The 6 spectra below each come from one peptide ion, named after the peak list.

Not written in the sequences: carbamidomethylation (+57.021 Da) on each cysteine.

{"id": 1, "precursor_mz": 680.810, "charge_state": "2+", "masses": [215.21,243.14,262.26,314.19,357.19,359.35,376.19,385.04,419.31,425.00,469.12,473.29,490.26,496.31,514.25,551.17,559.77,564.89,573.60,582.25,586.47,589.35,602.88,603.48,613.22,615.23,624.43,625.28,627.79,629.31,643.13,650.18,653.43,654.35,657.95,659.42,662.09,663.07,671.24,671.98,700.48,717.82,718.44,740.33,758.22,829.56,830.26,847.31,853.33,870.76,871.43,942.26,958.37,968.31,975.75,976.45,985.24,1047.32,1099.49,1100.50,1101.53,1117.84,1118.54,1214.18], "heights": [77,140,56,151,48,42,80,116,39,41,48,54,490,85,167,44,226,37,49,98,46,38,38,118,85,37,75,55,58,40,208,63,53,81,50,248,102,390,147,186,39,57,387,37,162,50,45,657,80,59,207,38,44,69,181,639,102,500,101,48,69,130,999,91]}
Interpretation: LEAAEEDLNNDK
Assignment confidence: 99%
Could also be: nothing close
Intensity explained: 71% | Bonds covered: 10 of 11 | Source protein: OSJNBa0009P12.17 protein (Os04g0592400, A0A0P0WEE6) | Location: 418-429 | Taxon: Oryza sativa
Marked peaks: y2 262.26, y3 376.19, y4 490.26, y5 603.48, y6 718.44, y7 847.31, y8 976.45, y9 1047.32, y10 1118.54, y10²⁺ 559.77, y11²⁺ 624.43, b2 243.14, b3 314.19, b4 385.04, b5 514.25, b6 643.13, b7 758.22, b8 871.43, b9 985.24, b10 1099.49, y4-NH3 473.29, y7-NH3 830.26, y8-H2O 958.37, y10-NH3 1101.53, b5-H2O 496.31, b7-H2O 740.33, b8-H2O 853.33, b9-NH3 968.31, a2 215.21, a4 357.19, p-H2O²⁺ 671.98

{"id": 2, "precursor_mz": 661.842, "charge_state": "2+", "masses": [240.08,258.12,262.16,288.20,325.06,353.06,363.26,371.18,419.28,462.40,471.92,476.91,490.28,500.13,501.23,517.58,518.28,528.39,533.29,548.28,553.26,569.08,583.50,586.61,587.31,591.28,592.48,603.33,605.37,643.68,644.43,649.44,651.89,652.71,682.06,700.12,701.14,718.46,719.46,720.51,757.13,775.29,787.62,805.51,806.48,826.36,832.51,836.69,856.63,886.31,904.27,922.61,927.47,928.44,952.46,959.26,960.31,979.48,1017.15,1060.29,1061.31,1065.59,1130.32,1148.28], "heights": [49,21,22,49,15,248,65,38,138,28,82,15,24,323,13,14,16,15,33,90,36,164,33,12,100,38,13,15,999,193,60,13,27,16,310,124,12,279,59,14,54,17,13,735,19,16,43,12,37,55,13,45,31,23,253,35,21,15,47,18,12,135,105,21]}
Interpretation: EQLFSIGEMLR
Assignment confidence: 99%
Could also be: nothing close
Intensity explained: 53% | Bonds covered: 7 of 10
Marked peaks: y2 288.20, y3 419.28, y4 548.28, y5 605.37, y7 805.51, y8 952.46, y9 1065.59, y9²⁺ 533.29, b2 258.12, b3 371.18, b2-H2O 240.08, a4 490.28, b5-H2O or y5-H2O 587.31, y6 or b6 718.46, y7 isotope 806.48

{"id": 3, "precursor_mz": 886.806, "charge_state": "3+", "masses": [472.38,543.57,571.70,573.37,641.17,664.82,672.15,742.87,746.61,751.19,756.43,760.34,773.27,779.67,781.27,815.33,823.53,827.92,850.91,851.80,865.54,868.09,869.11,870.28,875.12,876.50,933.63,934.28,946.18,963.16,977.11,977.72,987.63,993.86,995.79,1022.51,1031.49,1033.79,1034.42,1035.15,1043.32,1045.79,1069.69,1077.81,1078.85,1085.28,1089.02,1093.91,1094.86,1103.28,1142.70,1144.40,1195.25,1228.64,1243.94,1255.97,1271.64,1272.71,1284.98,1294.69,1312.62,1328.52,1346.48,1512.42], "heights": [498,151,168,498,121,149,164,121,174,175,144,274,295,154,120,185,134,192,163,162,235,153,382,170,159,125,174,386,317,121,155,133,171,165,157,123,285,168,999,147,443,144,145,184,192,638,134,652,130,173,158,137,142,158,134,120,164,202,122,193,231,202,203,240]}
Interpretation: APGNLVISAYVTCPDITLTVTPDLK
Assignment confidence: 90%
Could also be: nothing close
Intensity explained: 42% | Bonds covered: 9 of 24
Marked peaks: y4 472.38, y5 573.37, y6 672.15, y7 773.27, y9 987.63, y12 1312.62, b9 823.53, b13 1346.48, b15²⁺ 779.67, b19²⁺ 993.86, b20²⁺ 1043.32, b21²⁺ 1093.91, b22²⁺ 1142.70, b13-H2O²⁺ 664.82, b18-H2O²⁺ 934.28, b20-H2O²⁺ 1034.42, b11 or b21-H2O²⁺ 1085.28

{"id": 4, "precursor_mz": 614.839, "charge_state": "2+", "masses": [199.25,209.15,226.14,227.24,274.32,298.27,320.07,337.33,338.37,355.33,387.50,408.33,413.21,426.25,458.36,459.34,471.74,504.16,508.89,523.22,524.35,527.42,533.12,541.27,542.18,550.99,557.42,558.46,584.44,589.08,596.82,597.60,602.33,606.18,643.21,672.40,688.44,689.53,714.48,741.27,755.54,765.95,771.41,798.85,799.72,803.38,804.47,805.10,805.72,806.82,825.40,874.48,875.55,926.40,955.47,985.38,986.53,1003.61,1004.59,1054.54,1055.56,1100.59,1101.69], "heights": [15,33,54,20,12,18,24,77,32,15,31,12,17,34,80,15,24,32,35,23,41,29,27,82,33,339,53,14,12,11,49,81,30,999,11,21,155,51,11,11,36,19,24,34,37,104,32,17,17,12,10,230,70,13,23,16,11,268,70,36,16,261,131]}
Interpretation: KPEADMVALVR
Assignment confidence: 99%
Could also be: nothing close
Intensity explained: 81% | Bonds covered: 9 of 10 | Source protein: Probable aldo-keto reductase 3 (Os04g0339400, Q7XQ45) | Location: 44-54 | Taxon: Oryza sativa
Marked peaks: y4 458.36, y5 557.42, y6 688.44, y7 803.38, y8 874.48, y9 1003.61, y10 1100.59, y10²⁺ 550.99, b2 226.14, b4 426.25, b5 541.27, b6 672.40, b7 771.41, b9 955.47, b10 1054.54, b2-NH3 209.15, b3-H2O 337.33, b5-H2O 523.22, b5-NH3 524.35, p-H2O²⁺ 606.18, y4 isotope 459.34, b5 isotope 542.18, y5 isotope 558.46, y6 isotope 689.53, y7 isotope 804.47, y8 isotope 875.55, y9 isotope 1004.59, b10 isotope 1055.56, y10 isotope 1101.69

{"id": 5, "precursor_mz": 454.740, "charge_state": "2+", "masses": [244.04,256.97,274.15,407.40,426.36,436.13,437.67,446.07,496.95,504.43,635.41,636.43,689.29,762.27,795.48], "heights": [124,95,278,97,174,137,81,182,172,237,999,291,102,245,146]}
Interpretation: LCMPFIK
Assignment confidence: 99%
Could also be: nothing close
Intensity explained: 66% | Bonds covered: 4 of 6
Marked peaks: y3 407.40, y4 504.43, y5 635.41, y6 795.48, b2 274.15, p-H2O²⁺ 446.07, y5 isotope 636.43

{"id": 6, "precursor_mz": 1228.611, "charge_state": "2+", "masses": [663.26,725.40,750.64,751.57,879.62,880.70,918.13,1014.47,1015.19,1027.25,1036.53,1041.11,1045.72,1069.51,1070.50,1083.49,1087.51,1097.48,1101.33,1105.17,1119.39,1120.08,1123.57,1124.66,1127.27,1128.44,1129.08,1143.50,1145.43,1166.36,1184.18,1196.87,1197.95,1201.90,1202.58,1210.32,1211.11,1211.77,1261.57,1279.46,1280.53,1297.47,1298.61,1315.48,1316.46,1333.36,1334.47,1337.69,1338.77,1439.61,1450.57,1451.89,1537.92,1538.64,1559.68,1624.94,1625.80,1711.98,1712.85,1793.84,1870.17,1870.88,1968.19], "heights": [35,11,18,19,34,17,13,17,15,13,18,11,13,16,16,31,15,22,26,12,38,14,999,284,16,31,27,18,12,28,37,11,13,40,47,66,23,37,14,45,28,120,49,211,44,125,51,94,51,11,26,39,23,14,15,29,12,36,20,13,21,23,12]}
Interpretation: VASTDLSASSSLTLPFESSSNVTR
Assignment confidence: 99%
Could also be: nothing close
Intensity explained: 66% | Bonds covered: 7 of 23
Marked peaks: y6 663.26, y8 879.62, y10 1123.57, y12 1337.69, y14 1537.92, y15 1624.94, y16 1711.98, b12 1119.39, b14 1333.36, b13-H2O 1202.58, b14-H2O 1315.48, y8 isotope 880.70, y10 isotope 1124.66, b14-H2O isotope 1316.46, b14 isotope 1334.47, y12 isotope 1338.77, y15 isotope 1625.80, y16 isotope 1712.85

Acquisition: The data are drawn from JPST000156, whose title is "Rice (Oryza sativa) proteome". In terms of species, the sample is from Oryza sativa. The protease here was trypsin. The instrument in this experiment was LTQ Orbitrap. Low-resolution MS/MS; allow 0.5 m/z on fragment masses.